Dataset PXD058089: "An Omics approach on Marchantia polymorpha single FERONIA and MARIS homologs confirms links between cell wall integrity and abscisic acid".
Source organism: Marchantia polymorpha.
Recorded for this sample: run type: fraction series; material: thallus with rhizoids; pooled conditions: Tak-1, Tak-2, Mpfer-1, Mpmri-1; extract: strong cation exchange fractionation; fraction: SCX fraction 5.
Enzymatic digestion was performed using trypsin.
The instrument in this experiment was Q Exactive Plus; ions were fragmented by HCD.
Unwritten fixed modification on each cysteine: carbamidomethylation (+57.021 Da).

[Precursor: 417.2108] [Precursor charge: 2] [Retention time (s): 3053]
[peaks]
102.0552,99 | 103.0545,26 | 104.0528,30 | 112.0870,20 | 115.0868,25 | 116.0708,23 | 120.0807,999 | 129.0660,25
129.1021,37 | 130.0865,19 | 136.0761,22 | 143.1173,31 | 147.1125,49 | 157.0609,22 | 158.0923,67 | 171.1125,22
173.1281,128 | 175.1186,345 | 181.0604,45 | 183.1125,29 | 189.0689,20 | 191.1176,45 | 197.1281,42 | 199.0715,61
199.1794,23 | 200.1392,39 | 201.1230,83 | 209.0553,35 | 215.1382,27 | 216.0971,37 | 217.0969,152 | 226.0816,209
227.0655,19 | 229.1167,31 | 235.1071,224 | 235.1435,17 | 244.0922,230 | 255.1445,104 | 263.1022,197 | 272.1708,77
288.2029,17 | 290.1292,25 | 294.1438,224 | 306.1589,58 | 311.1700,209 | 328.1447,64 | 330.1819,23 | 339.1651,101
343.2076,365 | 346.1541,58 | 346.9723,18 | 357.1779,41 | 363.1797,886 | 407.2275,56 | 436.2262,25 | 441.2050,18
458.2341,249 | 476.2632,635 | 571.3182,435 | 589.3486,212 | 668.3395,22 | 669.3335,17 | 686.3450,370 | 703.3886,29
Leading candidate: FDLDAPR 0.99
Theoretical neutral mass: 832.4079 Da; Error: -1.0 ppm; Intensity explained: 46%; Bond coverage: 6 of 6; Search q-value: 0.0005; From protein: Uncharacterized protein (AXG93_593s1060, A0A176WP85); Order taken from the database: none
Assignments: 112.0870 is immonium R-NH3, 120.0807 is immonium F, 158.0923 is y1-NH3, 175.1186 is y1, 201.1230 is DL-CO internal, 229.1167 is DL internal, 235.1071 is a2, 255.1445 is y2-NH3, 263.1022 is b2, 272.1708 is y2, 343.2076 is y3, 441.2050 is y4-NH3, 458.2341 is y4, 571.3182 is y5, 668.3395 is y6-H2O, 686.3450 is y6
Probable co-eluting peptide: ENILGMR [z=2] - 244.0922 is b2, 306.1589 is y2, 357.1779 is b3, 363.1797 is y3, 476.2632 is y4, 589.3486 is y5, 703.3886 is y6